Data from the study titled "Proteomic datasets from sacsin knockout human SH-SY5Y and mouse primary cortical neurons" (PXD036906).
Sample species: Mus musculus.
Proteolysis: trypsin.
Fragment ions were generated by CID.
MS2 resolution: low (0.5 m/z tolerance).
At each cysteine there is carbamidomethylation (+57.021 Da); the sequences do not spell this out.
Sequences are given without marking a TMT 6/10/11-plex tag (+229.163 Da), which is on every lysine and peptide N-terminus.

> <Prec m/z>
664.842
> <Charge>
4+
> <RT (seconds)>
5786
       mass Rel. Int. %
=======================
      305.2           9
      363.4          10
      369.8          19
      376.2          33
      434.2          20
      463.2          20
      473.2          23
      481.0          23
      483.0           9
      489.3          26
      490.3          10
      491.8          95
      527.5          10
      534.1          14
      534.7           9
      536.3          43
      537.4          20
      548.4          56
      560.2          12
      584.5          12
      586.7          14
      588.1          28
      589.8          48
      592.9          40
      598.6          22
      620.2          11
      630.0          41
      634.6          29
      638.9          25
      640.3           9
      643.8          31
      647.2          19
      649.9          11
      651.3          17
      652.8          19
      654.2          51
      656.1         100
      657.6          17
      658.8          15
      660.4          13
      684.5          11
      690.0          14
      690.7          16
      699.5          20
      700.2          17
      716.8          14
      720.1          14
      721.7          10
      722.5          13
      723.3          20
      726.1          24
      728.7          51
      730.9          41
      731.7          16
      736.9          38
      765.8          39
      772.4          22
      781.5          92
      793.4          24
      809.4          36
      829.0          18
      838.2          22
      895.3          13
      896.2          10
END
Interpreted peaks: {"376.2": "y1", "489.3": "y2", "536.3": "y7^2+", "592.9": "y8^2+", "730.9": "y10^2+", "781.5": "y11^2+", "895.3": "y13^2+", "481.0": "b2", "305.2": "b3^2+", "369.8": "b4^2+", "434.2": "b5^2+", "491.8": "b6^2+", "548.4": "b7^2+", "736.9": "b10^2+", "793.4": "b11^2+", "660.4": "prec-H2O^4+", "490.3": "y2 iso1"}
Sequences that fit:
1) NHQEEDLTEFLCAN(+0.98)HVLK [moderate]